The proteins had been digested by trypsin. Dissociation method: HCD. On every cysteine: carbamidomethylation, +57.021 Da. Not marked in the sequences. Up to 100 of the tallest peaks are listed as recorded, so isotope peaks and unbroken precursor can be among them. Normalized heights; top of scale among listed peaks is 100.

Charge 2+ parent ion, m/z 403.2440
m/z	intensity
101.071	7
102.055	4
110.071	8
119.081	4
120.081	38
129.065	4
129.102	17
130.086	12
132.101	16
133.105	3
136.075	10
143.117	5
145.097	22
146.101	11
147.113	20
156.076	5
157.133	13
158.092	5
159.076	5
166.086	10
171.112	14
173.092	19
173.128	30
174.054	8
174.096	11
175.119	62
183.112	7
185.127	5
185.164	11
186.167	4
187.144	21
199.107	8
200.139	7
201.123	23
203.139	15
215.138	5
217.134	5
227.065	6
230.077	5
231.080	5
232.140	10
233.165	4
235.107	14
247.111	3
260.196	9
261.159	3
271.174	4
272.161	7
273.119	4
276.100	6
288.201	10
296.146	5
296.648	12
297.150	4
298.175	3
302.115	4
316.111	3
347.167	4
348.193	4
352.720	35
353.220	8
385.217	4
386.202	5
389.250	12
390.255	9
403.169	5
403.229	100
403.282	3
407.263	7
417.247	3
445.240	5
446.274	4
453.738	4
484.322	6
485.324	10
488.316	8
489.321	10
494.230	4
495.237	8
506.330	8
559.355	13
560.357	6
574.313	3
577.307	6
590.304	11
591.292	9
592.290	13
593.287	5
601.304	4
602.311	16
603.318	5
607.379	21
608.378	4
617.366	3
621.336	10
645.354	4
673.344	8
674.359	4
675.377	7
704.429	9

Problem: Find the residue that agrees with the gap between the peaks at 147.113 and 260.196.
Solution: The gap equals 113.083 and corresponds to leucine or isoleucine (L/I), which has a residue mass of 113.084.

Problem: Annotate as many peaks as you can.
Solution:
147.113 y1
260.196 y2
407.263 y3
506.330 y4
607.379 y5
704.429 y6
352.720 y6 2+
199.107 b2
129.102 y1-H2O
130.086 y1-NH3
389.250 y3-H2O
171.112 a2
272.161 a3
298.175 int(PTV)
445.240 int(PTVF)
120.081 immonium F
353.220 y6 2+ 13C
608.378 y5 13C

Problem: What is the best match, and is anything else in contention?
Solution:
1. TPTVFLK	very high, 99%

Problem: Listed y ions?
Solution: y1, y2, y3, y4, y5 and y6.

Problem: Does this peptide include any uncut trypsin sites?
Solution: No.

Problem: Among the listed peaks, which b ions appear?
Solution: b2.